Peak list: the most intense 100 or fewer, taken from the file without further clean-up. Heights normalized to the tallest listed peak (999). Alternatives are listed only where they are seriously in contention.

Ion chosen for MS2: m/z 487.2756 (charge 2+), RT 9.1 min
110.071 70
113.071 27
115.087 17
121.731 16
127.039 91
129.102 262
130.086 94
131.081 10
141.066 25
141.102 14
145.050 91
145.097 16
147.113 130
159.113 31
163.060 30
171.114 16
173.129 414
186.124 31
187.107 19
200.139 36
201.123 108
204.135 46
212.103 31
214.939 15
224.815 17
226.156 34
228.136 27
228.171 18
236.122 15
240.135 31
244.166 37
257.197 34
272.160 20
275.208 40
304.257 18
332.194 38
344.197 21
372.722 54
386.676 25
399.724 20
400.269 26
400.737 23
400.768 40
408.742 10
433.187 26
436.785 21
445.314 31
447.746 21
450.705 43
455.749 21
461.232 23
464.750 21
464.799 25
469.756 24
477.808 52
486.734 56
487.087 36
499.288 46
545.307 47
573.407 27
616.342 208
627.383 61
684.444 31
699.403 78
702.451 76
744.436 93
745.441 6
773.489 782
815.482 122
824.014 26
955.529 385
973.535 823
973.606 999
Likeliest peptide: GTAKANVGAGK [90%]
Mods: none
Molecular formula: C40H72N14O14
Theoretical neutral mass: 972.5352 Da
Explained intensity: 19%
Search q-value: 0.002
Protein's organism: Homo sapiens
Residues the ladder does not order: G1-T2, N6-V7, G8-A9
Ions assigned: 129.102 [y1-H2O], 130.086 [y1-NH3], 131.081 [a2], 141.066 [b2-H2O], 147.113 [y1], 186.124 [y2-H2O], 187.107 [y2-NH3], 204.135 [y2], 212.103 [b3-H2O], 332.194 [y4], 372.722 [y8++], 399.724 [y9-NH3++], 545.307 [y6], 616.342 [y7], 744.436 [y8], 745.441 [y8 isotope], 815.482 [y9]

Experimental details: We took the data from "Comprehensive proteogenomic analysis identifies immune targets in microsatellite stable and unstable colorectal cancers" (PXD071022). The sample analysed here came from Homo sapiens. Sample conditions: material: primary tumor tissue (colon); clinical group: colorectal adenocarcinoma; extract: HLA class I peptides (W6/32 immunoprecipitation). Measurement was carried out with no protease digestion. Instrument for these spectra: Orbitrap Ascend.